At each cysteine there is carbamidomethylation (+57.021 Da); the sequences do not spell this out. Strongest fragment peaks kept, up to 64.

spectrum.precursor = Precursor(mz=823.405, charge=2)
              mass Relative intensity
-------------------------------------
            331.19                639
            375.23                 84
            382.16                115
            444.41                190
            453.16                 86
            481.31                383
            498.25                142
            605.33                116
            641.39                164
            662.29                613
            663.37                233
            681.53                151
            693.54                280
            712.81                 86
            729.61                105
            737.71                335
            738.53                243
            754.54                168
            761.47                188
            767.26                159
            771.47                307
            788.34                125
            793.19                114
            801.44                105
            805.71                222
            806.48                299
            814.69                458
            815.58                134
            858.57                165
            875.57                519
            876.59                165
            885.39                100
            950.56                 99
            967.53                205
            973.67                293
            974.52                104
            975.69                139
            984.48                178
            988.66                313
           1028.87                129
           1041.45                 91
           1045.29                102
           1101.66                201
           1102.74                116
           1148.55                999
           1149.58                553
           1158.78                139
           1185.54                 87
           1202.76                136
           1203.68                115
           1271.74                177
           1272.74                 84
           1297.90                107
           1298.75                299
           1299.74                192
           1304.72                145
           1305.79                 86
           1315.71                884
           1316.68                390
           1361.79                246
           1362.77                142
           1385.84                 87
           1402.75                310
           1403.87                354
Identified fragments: none made
Candidate: not identified
Observed mass: 1644.795 Da

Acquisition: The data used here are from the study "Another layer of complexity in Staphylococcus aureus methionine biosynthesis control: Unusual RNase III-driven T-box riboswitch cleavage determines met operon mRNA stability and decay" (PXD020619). Origin (species): Staphylococcus aureus subsp. aureus str. Newman. Recorded for this sample: strain: Newman; material: cells; medium: chemically defined medium without methionine; treatment: methionine addition after methionine deprivation; dose: 10 mM methionine; time: 240 min after methionine addition; method: Orbitrap Elite, label-free. The protease here was trypsin. The peptide ions were fragmented by CID. The fragment scans are low resolution (about ±0.5 m/z).